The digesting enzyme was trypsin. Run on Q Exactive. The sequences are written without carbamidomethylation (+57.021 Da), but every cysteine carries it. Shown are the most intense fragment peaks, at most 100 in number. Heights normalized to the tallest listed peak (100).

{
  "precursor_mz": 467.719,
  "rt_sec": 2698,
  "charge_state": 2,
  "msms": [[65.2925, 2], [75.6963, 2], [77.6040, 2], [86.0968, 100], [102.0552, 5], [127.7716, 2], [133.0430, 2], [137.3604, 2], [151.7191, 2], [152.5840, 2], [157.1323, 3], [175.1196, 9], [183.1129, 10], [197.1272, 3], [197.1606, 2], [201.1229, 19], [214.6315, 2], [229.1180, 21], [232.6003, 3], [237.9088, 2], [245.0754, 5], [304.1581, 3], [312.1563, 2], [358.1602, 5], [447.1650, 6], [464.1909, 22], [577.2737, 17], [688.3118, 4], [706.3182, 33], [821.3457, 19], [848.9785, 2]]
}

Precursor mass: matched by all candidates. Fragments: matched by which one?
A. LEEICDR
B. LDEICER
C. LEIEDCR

B, namely LDEICER. Matched b and y fragment ions: 2 for A, 8 for B and 2 for C.

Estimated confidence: near certain, 99%
Assigned peaks: 86.0968 imm. L/I, 102.0552 imm. E, 133.0430 imm. C(cam), 175.1196 y1+, 201.1229 a2+, 229.1180 b2+, 245.0754 internal DE, 304.1581 y2+, 358.1602 b3+, 447.1650 y3-NH3+, 464.1909 y3+, 577.2737 y4+, 688.3118 y5-H2O+, 706.3182 y5+, 821.3457 y6+